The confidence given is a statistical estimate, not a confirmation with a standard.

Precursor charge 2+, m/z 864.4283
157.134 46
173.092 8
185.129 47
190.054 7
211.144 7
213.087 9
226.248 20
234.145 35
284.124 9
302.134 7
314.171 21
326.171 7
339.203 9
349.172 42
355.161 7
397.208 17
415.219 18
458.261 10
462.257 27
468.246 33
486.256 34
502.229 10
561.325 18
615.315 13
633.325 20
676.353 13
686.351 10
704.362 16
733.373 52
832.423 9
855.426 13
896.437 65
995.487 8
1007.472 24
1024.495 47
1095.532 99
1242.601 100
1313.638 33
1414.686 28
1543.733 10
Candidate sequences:
- ALETAFAQYGDVIDSK: 99%
Error: +0.4 ppm; Observed mass: 1726.842 Da; Order not fixed by the main ion series: A1-L2, S15-K16
Peaks accounted for: 157.134 = a2+, 173.092 = internal TA, 185.129 = b2+, 234.145 = y2+, 284.124 = internal ETA-H2O, 302.134 = internal ETA, 314.171 = b3+, 349.172 = y3+, 397.208 = b4-H2O+, 415.219 = b4+, 458.261 = a5+, 462.257 = y4+, 468.246 = b5-H2O+, 486.256 = b5+, 561.325 = y5+, 615.315 = b6-H2O+, 633.325 = b6+, 676.353 = y6+, 686.351 = b7-H2O+, 704.362 = b7+, 733.373 = y7+, 832.423 = b8+, 855.426 = parent-H2O++, 896.437 = y8+, 995.487 = b9+, 1007.472 = y9-NH3+, 1024.495 = y9+, 1095.532 = y10+, 1242.601 = y11+, 1313.638 = y12+, 1414.686 = y13+, 1543.733 = y14+

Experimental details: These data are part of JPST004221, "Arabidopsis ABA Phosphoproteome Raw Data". The sample is from Arabidopsis thaliana. Recorded for this sample: strain: Col-0; genotype: wild type; material: shoot; treatment: abscisic acid (ABA); dose: 50 µM; time: 90 min; extract: phosphopeptide enrichment (HAMMOC). Cleavage enzyme: trypsin. Instrument: Q Exactive, HCD.